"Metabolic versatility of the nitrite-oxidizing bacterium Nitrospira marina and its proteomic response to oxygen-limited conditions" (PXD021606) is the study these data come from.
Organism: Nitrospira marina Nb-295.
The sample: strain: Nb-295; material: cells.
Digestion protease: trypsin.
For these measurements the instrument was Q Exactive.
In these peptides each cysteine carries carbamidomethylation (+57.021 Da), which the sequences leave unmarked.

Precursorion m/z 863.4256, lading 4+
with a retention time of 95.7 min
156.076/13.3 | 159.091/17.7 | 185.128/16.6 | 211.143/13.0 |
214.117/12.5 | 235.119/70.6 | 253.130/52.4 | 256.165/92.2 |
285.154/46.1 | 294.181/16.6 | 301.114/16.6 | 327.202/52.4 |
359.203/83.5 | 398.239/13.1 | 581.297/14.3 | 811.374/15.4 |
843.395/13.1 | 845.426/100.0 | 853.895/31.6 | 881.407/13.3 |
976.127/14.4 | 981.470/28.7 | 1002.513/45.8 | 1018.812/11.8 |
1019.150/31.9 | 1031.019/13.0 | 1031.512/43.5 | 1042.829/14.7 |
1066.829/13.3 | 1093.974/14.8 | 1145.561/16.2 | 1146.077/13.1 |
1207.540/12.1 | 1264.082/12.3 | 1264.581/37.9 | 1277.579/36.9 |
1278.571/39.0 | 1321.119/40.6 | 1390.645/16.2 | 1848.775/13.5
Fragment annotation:
  256.17 b3
  301.11 GADG internal
  327.20 b4
  398.24 b5
  811.37 y14++
  1002.51 y9
  1031.02 b21++
  1207.54 y21++
  1264.08 y22++
  1277.58 y11
Call: AAIAAGADGLLIEVHSNPECALCDGEESIRPSK
P(correct): 90%
Elemental formula: C144H236N42O52S2 | Monoisotopic mass: 3449.6555 Da | Precursor mass error: +5.1 ppm | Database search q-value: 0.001 | Source protein: Phospho-2-dehydro-3-deoxyheptonate aldolase (aroF, A0ABM8QLP9) | Neutral mass: 3449.673 Da | Order not fixed by the main ion series: A1-I3, G6-L11, E13-E19, C20-A21, C23-D24, G25-K33